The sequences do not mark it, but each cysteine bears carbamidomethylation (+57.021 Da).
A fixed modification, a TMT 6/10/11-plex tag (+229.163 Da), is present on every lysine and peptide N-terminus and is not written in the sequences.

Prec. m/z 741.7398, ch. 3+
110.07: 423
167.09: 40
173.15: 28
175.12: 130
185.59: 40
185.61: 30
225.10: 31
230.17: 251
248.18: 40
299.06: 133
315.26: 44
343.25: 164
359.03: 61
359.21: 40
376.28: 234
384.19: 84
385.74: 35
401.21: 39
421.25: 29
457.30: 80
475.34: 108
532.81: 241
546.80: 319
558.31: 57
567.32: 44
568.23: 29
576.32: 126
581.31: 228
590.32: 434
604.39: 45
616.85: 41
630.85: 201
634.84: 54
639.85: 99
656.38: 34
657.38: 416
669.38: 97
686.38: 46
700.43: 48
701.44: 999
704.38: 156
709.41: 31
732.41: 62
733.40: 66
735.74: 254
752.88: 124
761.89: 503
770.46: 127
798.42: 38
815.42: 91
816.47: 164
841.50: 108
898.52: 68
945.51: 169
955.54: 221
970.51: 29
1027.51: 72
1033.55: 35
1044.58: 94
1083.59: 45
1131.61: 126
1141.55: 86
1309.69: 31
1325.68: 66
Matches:
1. EAGAVLAGGHSVEDPEVK (confident)
Mods: only the fixed ones; Chemical formula: C91[13C]8H161N23[15N]2O32; Mass error: +1.2 ppm; Backbone bonds with an ion: 15 of 17; Protein: Selenide, water dikinase (selD, A0A6P1ZGE6); Protein positions: 131-148; Species: Oceanidesulfovibrio marinus; Residues whose order the peaks leave open: A2-A4
What each peak is:
701.44  y(4)
761.89  b(14)^2+
590.32  b(11)^2+
110.07  imm H
657.38  b(5)
546.80  b(10)^2+
735.74  precursor-H2O^3+
230.17  cleaved tag
376.28  y(1)
581.31  b(11)-H2O^2+
955.54  b(9)
630.85  b(12)-H2O^2+
945.51  y(6)
816.47  y(5)
704.38  b(13)^2+
770.46  b(6)
1131.61  y(8)
752.88  b(14)-H2O^2+
475.34  y(2)
841.50  b(7)
639.85  b(12)^2+
1044.58  y(7)
898.52  b(8)
1325.68  y(10)
558.31  b(4)
634.84  y(9)^2+
604.39  y(3)
359.21  b(1)
225.10  int HS
Looks chimeric with: LNPDEATLPER [z=2] - y(1) 175.12, y(3) 401.21, b(2) 457.30, b(4) 669.38, y(6) 686.38, b(5) 798.42, y(7) 815.42, b(7) 970.51, y(9) 1027.51, b(8) 1083.59, y(10) 1141.55, b(10) 1309.69

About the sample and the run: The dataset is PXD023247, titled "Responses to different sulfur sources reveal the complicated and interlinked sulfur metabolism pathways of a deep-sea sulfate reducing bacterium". Organism of origin: Oceanidesulfovibrio marinus. Sample conditions: run type: fraction series; strain: CS1; material: cells. Cleaved with trypsin. The instrument in this experiment was Q Exactive Plus; ions were fragmented by HCD.